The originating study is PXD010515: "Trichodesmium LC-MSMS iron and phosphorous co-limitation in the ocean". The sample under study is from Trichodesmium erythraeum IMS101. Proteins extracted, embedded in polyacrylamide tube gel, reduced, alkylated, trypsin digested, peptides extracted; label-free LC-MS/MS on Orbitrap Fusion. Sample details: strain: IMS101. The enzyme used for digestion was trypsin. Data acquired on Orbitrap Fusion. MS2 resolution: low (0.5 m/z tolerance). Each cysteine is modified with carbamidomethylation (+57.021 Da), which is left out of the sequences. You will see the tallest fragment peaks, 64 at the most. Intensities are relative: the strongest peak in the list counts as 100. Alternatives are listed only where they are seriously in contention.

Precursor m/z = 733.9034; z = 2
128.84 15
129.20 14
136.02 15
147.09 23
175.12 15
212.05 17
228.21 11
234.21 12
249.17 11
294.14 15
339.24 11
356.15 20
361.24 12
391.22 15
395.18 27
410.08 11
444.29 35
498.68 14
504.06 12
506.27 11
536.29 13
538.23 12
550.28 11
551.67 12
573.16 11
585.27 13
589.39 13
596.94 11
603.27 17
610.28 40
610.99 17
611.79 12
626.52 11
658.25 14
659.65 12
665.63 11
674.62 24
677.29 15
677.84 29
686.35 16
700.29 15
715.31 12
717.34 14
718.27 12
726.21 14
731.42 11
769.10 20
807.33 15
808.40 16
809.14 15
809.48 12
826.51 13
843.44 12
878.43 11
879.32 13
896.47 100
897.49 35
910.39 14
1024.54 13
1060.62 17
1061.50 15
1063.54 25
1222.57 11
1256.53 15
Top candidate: LNQSKPLYQTFK (confidence 0.99)
Modified residues: none
Elemental formula: C68H107N17O19
Theoretical neutral mass: 1465.7929 Da
Precursor mass error: -0.5 ppm
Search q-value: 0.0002
Source protein: oligopeptidase A (Tery_4649, Q10VV5)
Position in protein: 106-117
Observed mass: 1465.792 Da
What each peak is: Y immonium = 136.02; y1 = 147.09; b2 = 228.21; y2 = 294.14; b3 = 356.15; b7++ or y6-H2O++ = 391.22; y3 = 395.18; y4-NH3 = 506.27; y11++ = 677.29; y5 = 686.35; y7-H2O = 878.43; y7 = 896.47; y7 isotope = 897.49; y8 = 1024.54